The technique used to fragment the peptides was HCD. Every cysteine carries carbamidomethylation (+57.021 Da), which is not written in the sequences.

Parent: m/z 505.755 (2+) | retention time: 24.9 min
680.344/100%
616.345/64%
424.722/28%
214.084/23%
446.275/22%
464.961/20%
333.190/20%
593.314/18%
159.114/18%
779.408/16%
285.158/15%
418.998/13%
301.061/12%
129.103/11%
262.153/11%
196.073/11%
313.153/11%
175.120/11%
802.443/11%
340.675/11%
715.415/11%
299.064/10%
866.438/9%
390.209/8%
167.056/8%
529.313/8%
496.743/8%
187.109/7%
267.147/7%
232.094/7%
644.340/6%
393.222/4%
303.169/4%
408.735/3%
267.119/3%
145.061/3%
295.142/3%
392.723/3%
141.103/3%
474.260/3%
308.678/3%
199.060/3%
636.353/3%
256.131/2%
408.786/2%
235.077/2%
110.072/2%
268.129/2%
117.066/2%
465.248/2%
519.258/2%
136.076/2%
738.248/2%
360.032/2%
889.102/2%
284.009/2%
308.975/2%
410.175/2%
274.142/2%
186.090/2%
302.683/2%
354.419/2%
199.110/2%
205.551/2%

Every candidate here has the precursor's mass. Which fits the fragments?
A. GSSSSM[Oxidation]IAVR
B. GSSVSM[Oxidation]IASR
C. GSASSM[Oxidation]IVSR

Final answer: B, GSSVSM[Oxidation]IASR.

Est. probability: 99%
Peaks accounted for: {"680.344": "y6", "616.345": "y6-CH4SO", "424.722": "y8-H2O(2+)", "214.084": "b3-H2O", "446.275": "y4", "333.190": "y3", "593.314": "y5", "159.114": "int SV-CO", "779.408": "y7", "262.153": "y2", "313.153": "b4-H2O", "175.120": "y1", "802.443": "y8-CH4SO", "340.675": "y6(2+)", "715.415": "y7-CH4SO", "866.438": "y8", "390.209": "y7(2+)", "529.313": "y5-CH4SO", "496.743": "p-H2O(2+)", "187.109": "int SV", "232.094": "b3", "145.061": "b2", "308.678": "y6-CH4SO(2+)", "256.131": "int SSV-H2O", "235.077": "int SM[Oxidation]", "117.066": "a2", "274.142": "int SSV"}